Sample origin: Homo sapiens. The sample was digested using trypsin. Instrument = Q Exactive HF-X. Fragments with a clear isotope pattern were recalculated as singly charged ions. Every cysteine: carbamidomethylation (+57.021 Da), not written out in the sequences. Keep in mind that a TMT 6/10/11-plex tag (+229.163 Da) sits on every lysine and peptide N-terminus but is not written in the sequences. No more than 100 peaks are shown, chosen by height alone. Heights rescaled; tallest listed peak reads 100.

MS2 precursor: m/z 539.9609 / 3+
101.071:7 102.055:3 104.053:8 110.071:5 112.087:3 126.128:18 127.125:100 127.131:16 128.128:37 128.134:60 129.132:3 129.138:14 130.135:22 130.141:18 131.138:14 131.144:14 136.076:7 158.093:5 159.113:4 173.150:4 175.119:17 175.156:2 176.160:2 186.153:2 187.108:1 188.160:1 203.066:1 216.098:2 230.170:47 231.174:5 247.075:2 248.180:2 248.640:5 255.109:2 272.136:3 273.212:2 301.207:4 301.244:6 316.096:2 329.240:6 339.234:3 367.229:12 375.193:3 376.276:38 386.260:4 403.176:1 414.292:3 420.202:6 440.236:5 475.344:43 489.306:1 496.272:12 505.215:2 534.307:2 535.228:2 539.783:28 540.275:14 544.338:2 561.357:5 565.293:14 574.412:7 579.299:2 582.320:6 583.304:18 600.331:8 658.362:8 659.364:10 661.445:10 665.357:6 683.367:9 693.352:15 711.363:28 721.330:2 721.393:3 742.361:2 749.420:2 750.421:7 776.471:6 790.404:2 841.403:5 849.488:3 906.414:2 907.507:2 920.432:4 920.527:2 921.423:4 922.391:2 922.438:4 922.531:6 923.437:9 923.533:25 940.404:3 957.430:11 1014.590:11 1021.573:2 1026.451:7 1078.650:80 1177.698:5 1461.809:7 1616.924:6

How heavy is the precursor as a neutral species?
1616.861 Da, calculated as (m/z − 1.00728) × 3.

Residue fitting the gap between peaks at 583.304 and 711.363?
They sit 128.059 apart, and that matches glutamine (Q) (residue mass 128.059).

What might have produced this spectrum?
HESQMDSVVK
Estimated confidence: 99%

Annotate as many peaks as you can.
imm(Q) at 101.071 | imm(E) at 102.055 | imm(M) at 104.053 | imm(H) at 110.071 | reporter ion at 126.128 | reporter ion at 127.125 | reporter ion at 127.131 | reporter ion at 128.128 | reporter ion at 128.134 | reporter ion at 129.132 | reporter ion at 129.138 | reporter ion at 130.135 | reporter ion at 130.141 | reporter ion at 131.138 | reporter ion at 131.144 | whole tag at 230.170 | whole tag isotope at 231.174 | b2²⁺ at 248.640 | a1 at 339.234 | b1 at 367.229 | y1 at 376.276 | y2 at 475.344 | b2 at 496.272 | b3-H2O at 565.293 | y3 at 574.412 | b3 at 583.304 | y4 at 661.445 | a4 at 683.367 | b4-H2O at 693.352 | b4 at 711.363 | y5 at 776.471 | y6 at 907.507 | b6-NH3 at 940.404 | b6 at 957.430 | b7-H2O at 1026.451

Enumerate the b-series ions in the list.
b1, b2, b3, b4 and b6.

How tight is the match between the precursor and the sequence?
Using the theoretical m/z of 539.9605, one obtains an error of +0.7 ppm.

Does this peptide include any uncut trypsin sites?
Missed sites: 0.